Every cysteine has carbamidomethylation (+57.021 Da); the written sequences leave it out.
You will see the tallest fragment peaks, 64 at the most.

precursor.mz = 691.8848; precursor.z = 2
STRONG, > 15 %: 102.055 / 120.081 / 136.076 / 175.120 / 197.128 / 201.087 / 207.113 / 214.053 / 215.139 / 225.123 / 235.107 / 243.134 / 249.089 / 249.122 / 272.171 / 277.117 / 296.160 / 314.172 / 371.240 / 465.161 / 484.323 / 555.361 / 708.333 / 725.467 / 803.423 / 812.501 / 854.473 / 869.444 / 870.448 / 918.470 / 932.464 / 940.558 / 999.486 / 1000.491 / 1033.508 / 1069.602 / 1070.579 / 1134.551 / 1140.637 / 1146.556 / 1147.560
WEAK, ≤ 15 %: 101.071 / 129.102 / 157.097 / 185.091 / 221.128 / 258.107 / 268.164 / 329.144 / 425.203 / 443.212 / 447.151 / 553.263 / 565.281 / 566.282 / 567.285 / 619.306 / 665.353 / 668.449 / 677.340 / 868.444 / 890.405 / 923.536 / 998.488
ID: ELAEQSGIALVPR (possible, 50%); or ELAEQSGIAIVPR (possible, 50%)
The sequence fits with Ile and with Leu.
Measured neutral mass: 1381.755 Da
Peaks accounted for for the leading candidate:
812.501  y_8
215.139  a_2
272.171  y_2
940.558  y_9
725.467  y_7
555.361  y_5
1140.637  y_11
243.134  b_2
1069.602  y_10
371.240  y_3
201.087  internal AE
102.055  a_1
197.128  internal VP
175.120  y_1
484.323  y_4
225.123  b_2-H2O
314.172  b_3
296.160  b_3-H2O
923.536  y_9-NH3
329.144  internal AEQ
668.449  y_6
101.071  Imm-Q
425.203  b_4-H2O
443.212  b_4
553.263  b_5-H2O
258.107  internal EQ

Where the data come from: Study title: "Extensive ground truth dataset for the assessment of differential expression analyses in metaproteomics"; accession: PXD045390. Enzymatic digestion was performed using trypsin. Fragmentation: HCD; instrument: Orbitrap Exploris 480.